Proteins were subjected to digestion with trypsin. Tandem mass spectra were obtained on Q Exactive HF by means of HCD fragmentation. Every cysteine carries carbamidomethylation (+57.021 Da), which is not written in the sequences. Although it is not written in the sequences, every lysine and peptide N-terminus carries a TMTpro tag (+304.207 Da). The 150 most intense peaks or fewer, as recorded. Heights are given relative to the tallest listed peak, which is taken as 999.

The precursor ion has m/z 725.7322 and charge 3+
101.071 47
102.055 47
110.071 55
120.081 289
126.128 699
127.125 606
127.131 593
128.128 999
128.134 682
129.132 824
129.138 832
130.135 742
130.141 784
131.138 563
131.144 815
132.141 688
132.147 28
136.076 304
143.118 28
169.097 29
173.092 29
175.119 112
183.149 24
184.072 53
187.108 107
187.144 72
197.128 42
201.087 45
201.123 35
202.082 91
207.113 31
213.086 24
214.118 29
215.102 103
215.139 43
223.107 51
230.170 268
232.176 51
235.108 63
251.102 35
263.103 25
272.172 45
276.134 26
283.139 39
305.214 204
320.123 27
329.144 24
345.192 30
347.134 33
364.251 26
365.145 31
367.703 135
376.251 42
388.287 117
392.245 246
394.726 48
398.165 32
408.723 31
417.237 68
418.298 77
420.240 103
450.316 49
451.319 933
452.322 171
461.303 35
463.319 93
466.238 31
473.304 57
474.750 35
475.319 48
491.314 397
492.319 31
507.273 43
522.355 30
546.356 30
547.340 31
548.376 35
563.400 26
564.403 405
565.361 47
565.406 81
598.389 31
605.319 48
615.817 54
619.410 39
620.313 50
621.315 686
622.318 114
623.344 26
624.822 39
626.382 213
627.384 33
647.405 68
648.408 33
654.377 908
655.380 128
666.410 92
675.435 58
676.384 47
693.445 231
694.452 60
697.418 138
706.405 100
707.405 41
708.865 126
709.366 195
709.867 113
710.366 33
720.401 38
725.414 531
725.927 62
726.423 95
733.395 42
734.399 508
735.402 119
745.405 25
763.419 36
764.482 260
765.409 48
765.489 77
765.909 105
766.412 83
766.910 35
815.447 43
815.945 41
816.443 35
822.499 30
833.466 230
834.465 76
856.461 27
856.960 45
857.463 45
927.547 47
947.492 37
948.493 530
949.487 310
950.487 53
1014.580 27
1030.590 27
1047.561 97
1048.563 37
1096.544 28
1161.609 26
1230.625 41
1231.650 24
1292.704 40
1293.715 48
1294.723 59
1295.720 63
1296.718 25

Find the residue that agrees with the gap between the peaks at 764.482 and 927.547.
It works out to 163.065, which fits tyrosine (Y) (residue mass 163.063).

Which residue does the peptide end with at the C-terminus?
Lysine (K)

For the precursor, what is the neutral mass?
The expression (m/z − 1.00728) × 3 evaluates to 2174.175 Da.

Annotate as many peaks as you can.
y(1) +K = 451.32; y(2) +L = 564.40; y(3) +E = 693.45; y(4) +A = 764.48; y(5) +Y = 927.55; y(6) +S = 1014.58; b(1) +D = 420.24; b(2) +S = 507.27; b(3) +N = 621.32; b(4) +I = 734.40; b(5) +V = 833.47; b(6) +D = 948.49; b(7) +V = 1047.56; b(8) +N = 1161.61; y(3)-H2O = 675.44; b(9)-H2O = 1230.63; a(1) = 392.25; a(4) = 706.41; AE-CO internal = 173.09; SN-H2O internal = 184.07; VD-CO internal = 187.11; AE internal = 201.09; SN internal = 202.08; YA-CO internal = 207.11; VN internal = 214.12; VD internal = 215.10; SY-CO internal = 223.11; YA internal = 235.11; SY internal = 251.10; DVN internal = 329.14; NSY-H2O internal = 347.13; NSY internal = 365.15; immonium E = 102.06; immonium Y = 136.08; tag ion = 305.21; tag reporter = 126.13; tag reporter = 127.13; tag reporter = 127.13; tag reporter = 128.13; tag reporter = 128.13; tag reporter = 129.13; tag reporter = 129.14; tag reporter = 130.14; tag reporter = 130.14; tag reporter = 131.14; tag reporter = 131.14; tag reporter = 132.14; tag reporter = 132.15; y(1) M+1 = 452.32; y(2) M+1 = 565.41; b(3) M+1 = 622.32; y(3) M+1 = 694.45; a(4) M+1 = 707.41; b(4) M+1 = 735.40; y(4) M+1 = 765.49; b(5) M+1 = 834.47; b(7) M+1 = 1048.56

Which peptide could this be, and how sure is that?
DSNIVDVNSYAELK (prob. 99%)

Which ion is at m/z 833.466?
Assignment for m/z 833.466: b(5), i.e. the first 5 residues (DSNIV), charge 1+.